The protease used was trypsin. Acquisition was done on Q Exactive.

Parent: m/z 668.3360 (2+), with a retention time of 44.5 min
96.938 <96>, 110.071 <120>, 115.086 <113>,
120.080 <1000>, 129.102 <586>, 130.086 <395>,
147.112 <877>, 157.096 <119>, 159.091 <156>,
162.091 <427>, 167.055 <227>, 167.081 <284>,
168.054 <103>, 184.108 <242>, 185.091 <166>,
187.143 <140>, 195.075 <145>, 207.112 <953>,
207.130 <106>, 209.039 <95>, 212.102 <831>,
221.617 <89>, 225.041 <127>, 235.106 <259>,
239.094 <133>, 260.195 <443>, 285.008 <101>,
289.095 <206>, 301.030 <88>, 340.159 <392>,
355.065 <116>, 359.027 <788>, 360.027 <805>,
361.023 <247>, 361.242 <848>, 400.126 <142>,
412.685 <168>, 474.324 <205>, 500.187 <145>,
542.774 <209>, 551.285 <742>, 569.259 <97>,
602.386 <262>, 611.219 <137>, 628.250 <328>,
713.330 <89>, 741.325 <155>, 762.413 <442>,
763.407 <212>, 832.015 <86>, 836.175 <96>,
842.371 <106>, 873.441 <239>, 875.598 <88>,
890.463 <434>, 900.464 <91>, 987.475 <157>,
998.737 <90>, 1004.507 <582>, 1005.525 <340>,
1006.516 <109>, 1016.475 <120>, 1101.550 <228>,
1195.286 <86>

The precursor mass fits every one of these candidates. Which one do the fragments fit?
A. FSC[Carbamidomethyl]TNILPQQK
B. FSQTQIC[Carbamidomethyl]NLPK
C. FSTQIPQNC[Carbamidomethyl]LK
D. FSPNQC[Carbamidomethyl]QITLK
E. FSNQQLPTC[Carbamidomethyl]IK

D.

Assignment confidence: near certain
Ions assigned: 120.080 -> immonium F, 129.102 -> y1-H2O, 130.086 -> y1-NH3, 147.112 -> y1, 157.096 -> internal SP-CO, 167.081 -> internal SP-H2O, 184.108 -> internal PN-CO, 185.091 -> internal SP, 207.112 -> a2, 212.102 -> internal PN, 235.106 -> b2, 260.195 -> y2, 289.095 -> internal QC[Carbamidomethyl], 340.159 -> internal PNQ, 361.242 -> y3, 474.324 -> y4, 500.187 -> internal PNQC[Carbamidomethyl], 542.774 -> y9-NH3++, 551.285 -> y9++, 602.386 -> y5, 628.250 -> internal PNQC[Carbamidomethyl]Q, 741.325 -> internal PNQC[Carbamidomethyl]QI, 762.413 -> y6, 873.441 -> y7-NH3, 890.463 -> y7, 1004.507 -> y8